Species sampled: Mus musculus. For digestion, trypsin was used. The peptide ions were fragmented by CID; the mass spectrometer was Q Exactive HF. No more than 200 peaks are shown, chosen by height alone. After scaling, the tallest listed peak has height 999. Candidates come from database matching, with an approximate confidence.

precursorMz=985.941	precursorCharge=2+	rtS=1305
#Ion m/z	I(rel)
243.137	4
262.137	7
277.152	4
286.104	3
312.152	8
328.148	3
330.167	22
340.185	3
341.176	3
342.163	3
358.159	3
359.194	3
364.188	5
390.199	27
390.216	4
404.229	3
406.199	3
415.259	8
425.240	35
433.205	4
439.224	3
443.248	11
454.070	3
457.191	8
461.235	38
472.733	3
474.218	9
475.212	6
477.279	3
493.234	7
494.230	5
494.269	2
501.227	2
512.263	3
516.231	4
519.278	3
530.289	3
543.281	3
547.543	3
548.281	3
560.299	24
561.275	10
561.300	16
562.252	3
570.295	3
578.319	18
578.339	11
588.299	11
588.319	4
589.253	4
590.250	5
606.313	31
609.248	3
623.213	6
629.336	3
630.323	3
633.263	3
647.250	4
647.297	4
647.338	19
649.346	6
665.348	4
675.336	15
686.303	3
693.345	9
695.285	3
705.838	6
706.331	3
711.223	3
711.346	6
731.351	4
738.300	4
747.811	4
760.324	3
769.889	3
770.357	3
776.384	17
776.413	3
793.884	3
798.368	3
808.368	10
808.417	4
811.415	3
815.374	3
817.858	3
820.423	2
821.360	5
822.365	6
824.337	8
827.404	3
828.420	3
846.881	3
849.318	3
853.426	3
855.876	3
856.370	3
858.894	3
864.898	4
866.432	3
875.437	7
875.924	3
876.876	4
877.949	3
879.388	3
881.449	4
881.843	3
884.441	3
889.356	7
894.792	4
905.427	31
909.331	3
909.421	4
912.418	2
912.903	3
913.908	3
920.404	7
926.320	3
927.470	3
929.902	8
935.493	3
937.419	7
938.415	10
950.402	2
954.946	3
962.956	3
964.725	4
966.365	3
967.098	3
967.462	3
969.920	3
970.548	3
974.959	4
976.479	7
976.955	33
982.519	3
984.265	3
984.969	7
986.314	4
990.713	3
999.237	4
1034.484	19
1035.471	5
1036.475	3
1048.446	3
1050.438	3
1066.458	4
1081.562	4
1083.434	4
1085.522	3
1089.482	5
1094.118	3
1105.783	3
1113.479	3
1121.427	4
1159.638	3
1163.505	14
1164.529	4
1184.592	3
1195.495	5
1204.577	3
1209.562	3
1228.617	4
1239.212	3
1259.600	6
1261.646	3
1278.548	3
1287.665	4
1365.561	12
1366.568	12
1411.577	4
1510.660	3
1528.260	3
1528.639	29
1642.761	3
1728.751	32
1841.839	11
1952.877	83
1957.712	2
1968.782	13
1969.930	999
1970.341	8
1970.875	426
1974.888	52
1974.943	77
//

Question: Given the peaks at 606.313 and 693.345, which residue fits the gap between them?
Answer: The spacing comes out at 87.032. That corresponds to serine (S), residue mass 87.032.

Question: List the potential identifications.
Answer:
- LESLYSDEEEESVAGADK, secure, 99%

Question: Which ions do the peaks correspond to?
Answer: 243.14 (b2); 262.14 (y2); 312.15 (b3-H2O); 330.17 (b3); 390.20 (y4); 425.24 (b4-H2O); 443.25 (b4); 461.24 (y5); 543.28 (y6-NH3); 560.30 (y6); 561.30 (y6 isotope); 578.32 (a5); 588.30 (b5-H2O); 606.31 (b5); 629.34 (y7-H2O); 647.34 (y7); 665.35 (a6); 675.34 (b6-H2O); 693.35 (b6); 776.38 (y8); 808.37 (b7); 821.36 (y15^2); 855.88 (y16-H2O^2); 856.37 (y16-H2O^2 isotope); 905.43 (y9); 909.42 (a8); 920.40 (y17-H2O^2); 937.42 (b8); 1034.48 (y10); 1048.45 (b9-H2O); 1066.46 (b9); 1163.51 (y11); 1195.50 (b10); 1278.55 (y12); 1365.56 (y13); 1366.57 (y13 isotope); 1411.58 (b12); 1510.66 (b13); 1528.64 (y14); 1728.75 (y16); 1970.88 (parent)

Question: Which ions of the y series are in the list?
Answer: y2, y4, y5, y6, y7, y8, y9, y10, y11, y12, y13, y14, y15 and y16.

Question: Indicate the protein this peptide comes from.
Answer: Solute carrier family 12 member 4 (Slc12a4, Q9JIS8), residues 962 to 979.

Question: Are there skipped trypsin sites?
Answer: No site was missed.